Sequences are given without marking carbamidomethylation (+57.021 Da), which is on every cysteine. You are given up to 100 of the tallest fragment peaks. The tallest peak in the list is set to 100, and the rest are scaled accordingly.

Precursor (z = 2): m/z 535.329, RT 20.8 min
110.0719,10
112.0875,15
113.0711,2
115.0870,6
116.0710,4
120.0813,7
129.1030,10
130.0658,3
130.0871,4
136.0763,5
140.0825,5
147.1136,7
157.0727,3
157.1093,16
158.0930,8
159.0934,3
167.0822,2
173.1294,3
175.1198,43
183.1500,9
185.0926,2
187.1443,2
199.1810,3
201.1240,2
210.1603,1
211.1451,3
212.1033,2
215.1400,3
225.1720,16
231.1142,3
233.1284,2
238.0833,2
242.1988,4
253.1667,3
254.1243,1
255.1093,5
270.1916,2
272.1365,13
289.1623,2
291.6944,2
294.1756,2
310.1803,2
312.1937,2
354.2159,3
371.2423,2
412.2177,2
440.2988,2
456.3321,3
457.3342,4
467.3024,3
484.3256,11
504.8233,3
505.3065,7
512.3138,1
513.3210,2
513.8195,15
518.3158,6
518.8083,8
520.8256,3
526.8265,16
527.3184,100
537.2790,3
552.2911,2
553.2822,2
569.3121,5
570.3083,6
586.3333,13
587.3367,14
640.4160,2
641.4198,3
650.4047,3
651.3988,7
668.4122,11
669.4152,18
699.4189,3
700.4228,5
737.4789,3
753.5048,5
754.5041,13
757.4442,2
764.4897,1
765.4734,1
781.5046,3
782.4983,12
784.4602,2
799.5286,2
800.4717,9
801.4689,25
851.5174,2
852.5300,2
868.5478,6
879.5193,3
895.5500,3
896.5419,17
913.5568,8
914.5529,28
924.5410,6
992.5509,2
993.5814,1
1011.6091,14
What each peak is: 112.0875 immonium R-17 | 157.1093 y1-18 | 158.0930 y1-17 | 175.1198 y1 | 242.1988 a2 | 253.1667 b2-17 | 270.1916 b2 | 272.1365 y2-17 | 289.1623 y2 | 312.1937 internal-TLP | 354.2159 b3-17 | 371.2423 b3 | 456.3321 a4 | 467.3024 b4-17 | 484.3256 b4 | 526.8265 parent-17^2 | 569.3121 y5-17 | 586.3333 y5 | 640.4160 a6 | 650.4047 b6-18 | 651.3988 b6-17 | 668.4122 b6 | 699.4189 y6 | 753.5048 a7 | 781.5046 b7 | 800.4717 y7 | 895.5500 b8 | 896.5419 y8-17 | 913.5568 y8
Peptide call: RITLPSINR
Confidence: very strong, 99%
Mods: none; Explained intensity: 34%; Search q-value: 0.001; Source protein: Triacylglycerol hydrolase DDHD2 (DDHD2, O94830); Protein positions: 287-295; Order taken from the database: P5-S6

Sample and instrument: Taxonomy: Homo sapiens. Sample conditions: strain: 293T; material: cell lysate; genotype: FLAG-DDHD2 overexpression; treatment: oleic acid; extract: anti-FLAG immunoprecipitation. Enzyme used for proteolysis: trypsin. The instrument was Orbitrap Fusion Lumos, and the fragmentation method was HCD.